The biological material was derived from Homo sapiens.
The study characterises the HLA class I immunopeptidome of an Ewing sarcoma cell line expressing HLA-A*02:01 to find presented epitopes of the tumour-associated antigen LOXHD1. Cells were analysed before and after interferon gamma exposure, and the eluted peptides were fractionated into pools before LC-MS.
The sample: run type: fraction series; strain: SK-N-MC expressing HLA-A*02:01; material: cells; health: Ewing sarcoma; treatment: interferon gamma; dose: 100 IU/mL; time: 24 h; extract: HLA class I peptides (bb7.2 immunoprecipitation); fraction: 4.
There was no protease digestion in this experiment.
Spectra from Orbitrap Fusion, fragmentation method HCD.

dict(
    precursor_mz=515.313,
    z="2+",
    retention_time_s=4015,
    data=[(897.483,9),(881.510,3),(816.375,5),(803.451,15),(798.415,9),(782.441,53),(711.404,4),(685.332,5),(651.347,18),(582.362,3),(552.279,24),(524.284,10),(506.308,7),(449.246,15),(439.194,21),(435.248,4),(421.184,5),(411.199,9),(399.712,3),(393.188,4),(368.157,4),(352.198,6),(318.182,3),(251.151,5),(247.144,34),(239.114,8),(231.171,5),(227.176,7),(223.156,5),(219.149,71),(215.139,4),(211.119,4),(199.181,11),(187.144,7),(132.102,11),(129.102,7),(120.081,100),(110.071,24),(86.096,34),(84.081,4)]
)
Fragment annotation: L/I immonium (86.096), y1 (132.102), a2 (199.181), b2 (227.176), precursor-H2O²⁺ (506.308), y7 (803.451), b8-NH3 (881.510)
Proposed sequence: LLTLTENII
Confidence: 35%
Close rivals: none
Likely interfering peptide: FVAETHIVL/2 at m/z 514.79, with y2 (231.171), b2 (247.144), b3 (318.182), y5 (582.362), b6 (685.332), y6 (711.404), y7 (782.441), b7 (798.415), b8 (897.483)